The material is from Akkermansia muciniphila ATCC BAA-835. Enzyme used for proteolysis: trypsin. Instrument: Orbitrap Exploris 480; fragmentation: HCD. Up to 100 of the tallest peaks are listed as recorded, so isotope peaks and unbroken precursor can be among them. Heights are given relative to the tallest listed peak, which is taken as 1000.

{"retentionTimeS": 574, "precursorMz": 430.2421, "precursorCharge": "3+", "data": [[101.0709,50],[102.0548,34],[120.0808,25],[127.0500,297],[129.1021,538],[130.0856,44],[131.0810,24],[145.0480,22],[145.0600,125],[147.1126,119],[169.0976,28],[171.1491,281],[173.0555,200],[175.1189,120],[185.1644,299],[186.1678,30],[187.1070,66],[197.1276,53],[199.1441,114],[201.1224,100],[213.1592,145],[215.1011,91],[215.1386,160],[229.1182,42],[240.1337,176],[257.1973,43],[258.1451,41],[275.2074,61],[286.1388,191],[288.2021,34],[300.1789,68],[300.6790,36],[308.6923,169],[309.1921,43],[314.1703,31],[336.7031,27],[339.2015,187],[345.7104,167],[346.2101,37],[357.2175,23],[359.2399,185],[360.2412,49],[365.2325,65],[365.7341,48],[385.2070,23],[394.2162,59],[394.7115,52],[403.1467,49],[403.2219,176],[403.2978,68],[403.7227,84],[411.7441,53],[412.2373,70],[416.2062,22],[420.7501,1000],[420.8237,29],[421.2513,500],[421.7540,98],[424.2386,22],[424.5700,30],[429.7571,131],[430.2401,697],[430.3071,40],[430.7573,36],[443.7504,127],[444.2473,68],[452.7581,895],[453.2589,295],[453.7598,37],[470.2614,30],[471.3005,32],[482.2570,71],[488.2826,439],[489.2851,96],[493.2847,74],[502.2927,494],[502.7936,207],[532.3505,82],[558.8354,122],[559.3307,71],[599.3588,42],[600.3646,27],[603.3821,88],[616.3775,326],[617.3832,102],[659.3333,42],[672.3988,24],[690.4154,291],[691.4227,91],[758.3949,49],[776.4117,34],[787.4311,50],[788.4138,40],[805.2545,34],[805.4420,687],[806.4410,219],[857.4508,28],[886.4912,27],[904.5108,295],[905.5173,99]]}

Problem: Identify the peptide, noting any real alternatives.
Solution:
  GDLVVDSAEKKK: 99%

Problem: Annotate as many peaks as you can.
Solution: 452.7581 (y8^2+) | 430.2401 (precursor^3+) | 805.4420 (y7) | 129.1021 (y1-H2O) | 502.2927 (y9^2+) | 185.1644 (int LV-CO) | 453.2589 (y8^2+ 13C) | 904.5108 (y8) | 690.4154 (y6) | 171.1491 (int VV-CO) | 806.4410 (y7 13C) | 502.7936 (y9^2+ 13C) | 173.0555 (b2) | 286.1388 (b3) | 403.2219 (y7^2+) | 345.7104 (y6^2+) | 213.1592 (int LV) | 443.7504 (y8-H2O^2+) | 145.0600 (a2) | 558.8354 (y10^2+) | 147.1126 (y1) | 199.1441 (int VV) | 201.1224 (int DL-CO) | 905.5173 (y8 13C) | 215.1011 (int VD) | 691.4227 (y6 13C) | 603.3821 (y5) | 403.7227 (y7^2+ 13C) | 532.3505 (y4) | 493.2847 (y9-H2O^2+) | 403.2978 (y3) | 187.1070 (int VD-CO) | 275.2074 (y2) | 394.2162 (y7-H2O^2+) | 394.7115 (y7-NH3^2+) | 787.4311 (y7-H2O) | 403.1467 (int DSAE) | 130.0856 (y1-NH3) | 257.1973 (y2-H2O) | 229.1182 (int DL) | 258.1451 (a3) | 788.4138 (y7-NH3) | 453.7598 (y8^2+ 13C2) | 346.2101 (y6^2+ 13C) | 102.0548 (imm E) | 314.1703 (int VVD) | 186.1678 (int LV-CO 13C) | 424.5700 (precursor-NH3^3+) | 336.7031 (y6-H2O^2+) | 886.4912 (y8-H2O) | 672.3988 (y6-H2O) | 385.2070 (b4) | 424.2386 (precursor-H2O^3+)

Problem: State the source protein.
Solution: DNA-directed RNA polymerase subunit beta (rpoB, B2UQY2), residues 891 to 902.

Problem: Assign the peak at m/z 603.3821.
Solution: m/z 603.3821 corresponds to y5, i.e. the last 5 residues (AEKKK), charge 1+.

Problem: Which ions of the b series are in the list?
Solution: b2, b3 and b4.